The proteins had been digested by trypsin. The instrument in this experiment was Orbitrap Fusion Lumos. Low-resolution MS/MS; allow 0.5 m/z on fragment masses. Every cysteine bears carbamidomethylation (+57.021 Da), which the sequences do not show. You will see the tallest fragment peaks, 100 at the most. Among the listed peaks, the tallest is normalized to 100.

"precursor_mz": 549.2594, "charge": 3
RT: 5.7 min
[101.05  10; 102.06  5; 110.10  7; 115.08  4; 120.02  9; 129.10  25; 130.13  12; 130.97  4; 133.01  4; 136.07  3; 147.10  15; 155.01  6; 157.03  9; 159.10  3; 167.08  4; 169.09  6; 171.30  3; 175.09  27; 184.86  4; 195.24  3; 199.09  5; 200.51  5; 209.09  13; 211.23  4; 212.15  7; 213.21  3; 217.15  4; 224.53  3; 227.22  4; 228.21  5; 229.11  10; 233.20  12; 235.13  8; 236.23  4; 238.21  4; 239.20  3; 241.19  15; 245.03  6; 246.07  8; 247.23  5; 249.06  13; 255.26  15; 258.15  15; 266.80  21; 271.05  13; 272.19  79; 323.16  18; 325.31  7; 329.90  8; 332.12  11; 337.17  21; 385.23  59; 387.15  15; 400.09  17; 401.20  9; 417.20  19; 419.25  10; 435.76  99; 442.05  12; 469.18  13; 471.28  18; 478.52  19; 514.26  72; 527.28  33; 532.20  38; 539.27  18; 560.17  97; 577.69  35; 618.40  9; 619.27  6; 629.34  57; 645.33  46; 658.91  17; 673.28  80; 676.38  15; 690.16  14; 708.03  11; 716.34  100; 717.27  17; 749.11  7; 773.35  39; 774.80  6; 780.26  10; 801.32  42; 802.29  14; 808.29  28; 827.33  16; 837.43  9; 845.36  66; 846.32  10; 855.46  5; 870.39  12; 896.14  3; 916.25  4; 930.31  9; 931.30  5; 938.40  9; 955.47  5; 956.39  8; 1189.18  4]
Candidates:
* NRECLQESDEIPR - 0.99
Modifications: only the fixed ones
Calculated monoisotopic mass: 1644.7526 Da
Explained intensity: 51%
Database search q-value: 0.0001
Precursor neutral mass: 1644.756 Da
Fragment ions: b2^2+ (136.07), y1-H2O (157.03), y1 (175.09), b2 (271.05), y2 (272.19), b5^2+ (337.17), y3 (385.23), b3 (400.09), y4 (514.26), a4 (532.20), b4 (560.17), y5 (629.34), a5 (645.33), b5 (673.28), y6 (716.34), y6 isotope (717.27), b6 (801.32), b6 isotope (802.29), y7-H2O (827.33), y7 (845.36), y7 isotope (846.32), b7 (930.31), b7 isotope (931.30), y8-H2O (955.47), y8-NH3 (956.39)